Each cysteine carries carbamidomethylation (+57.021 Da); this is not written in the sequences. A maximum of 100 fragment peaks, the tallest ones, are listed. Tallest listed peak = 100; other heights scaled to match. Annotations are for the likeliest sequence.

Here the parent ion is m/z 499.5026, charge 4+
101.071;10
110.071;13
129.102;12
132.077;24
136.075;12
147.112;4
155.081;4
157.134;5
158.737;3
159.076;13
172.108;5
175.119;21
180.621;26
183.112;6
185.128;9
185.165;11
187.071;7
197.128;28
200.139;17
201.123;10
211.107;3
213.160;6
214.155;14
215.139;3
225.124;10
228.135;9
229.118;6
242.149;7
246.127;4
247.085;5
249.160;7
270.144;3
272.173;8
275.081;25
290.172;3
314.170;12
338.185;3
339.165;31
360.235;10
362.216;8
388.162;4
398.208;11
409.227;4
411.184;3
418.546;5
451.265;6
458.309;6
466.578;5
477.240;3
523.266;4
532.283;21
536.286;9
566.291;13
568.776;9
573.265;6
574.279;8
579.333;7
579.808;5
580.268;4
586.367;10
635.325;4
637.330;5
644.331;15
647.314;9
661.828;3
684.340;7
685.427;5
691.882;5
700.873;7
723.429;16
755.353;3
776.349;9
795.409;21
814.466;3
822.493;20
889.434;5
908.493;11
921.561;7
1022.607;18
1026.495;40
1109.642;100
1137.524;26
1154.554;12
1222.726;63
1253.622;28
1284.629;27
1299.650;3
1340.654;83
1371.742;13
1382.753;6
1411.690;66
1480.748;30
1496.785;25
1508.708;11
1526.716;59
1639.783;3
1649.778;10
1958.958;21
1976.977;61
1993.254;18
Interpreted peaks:
1340.654 y12
1411.690 y13
1526.716 y14
1026.495 y9
339.165 b3-NH3
1253.622 y11
180.621 y3 2+
1137.524 y10-NH3
175.119 y1
532.283 y5
214.155 a2
566.291 b5-H2O
110.071 imm H
1154.554 y10
1508.708 y14-H2O
101.071 a1
360.235 y3
225.124 b2-NH3
568.776 y10-H2O 2+
776.349 y7
647.314 y6
242.149 b2
451.265 b4-H2O
418.546 y11 3+
889.434 y8
637.330 b6-H2O
172.108 y3-NH3 2+
755.353 y14-NH3 2+
661.828 y12-H2O 2+
338.185 b3-H2O
Peptide candidates:
  QLNLDASVQHLEDGDGKR (99%)
Chemical formula: C82H135N27O31; Monoisotopic mass: 1993.9817 Da; Explained intensity: 39%; Bonds covered: 13 of 17; Protein's organism: Homo sapiens; Observed mass: 1993.981 Da

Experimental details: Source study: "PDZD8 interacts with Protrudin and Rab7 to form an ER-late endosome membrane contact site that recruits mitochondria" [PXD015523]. The sample originates from Homo sapiens. Recorded for this sample: strain: HCT116; material: cells; treatment: DSP crosslinking; extract: immunoprecipitation, on-bead tryptic digest. The enzyme used for digestion was trypsin. Data acquired on Q Exactive Plus. Where isotope peaks gave a fragment's charge, it was converted to its singly charged m/z.